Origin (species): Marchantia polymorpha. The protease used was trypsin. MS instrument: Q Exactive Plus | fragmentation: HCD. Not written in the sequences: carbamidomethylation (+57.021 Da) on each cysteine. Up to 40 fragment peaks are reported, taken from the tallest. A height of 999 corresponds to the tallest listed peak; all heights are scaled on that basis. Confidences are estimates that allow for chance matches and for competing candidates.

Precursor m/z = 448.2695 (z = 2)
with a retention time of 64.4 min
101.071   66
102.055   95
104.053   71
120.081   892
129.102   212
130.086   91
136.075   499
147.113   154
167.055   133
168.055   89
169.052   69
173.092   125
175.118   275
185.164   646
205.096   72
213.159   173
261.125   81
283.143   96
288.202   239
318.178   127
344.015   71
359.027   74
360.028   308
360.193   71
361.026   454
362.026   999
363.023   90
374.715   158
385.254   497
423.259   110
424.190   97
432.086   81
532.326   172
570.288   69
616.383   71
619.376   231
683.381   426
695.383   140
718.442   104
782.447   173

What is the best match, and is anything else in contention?
IVIM[+15.9949]YLK
Confidence in the match: 99%

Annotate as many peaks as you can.
a_2: 185.164
imm. Y: 136.075
y_5: 683.381
y_5-CH4SO: 619.376
y_1-H2O: 129.102
b_2: 213.159
y_6: 782.447
y_1: 147.113
y_3: 423.259
int. IM[+15.9949]Y: 424.190
y_1-NH3: 130.086
imm. M: 104.053
int. VIM[+15.9949]: 360.193
y_4: 570.288

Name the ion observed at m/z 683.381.
m/z: 683.381 | Ion: y_5 | Description: the last 5 residues (IMYLK), charge 1+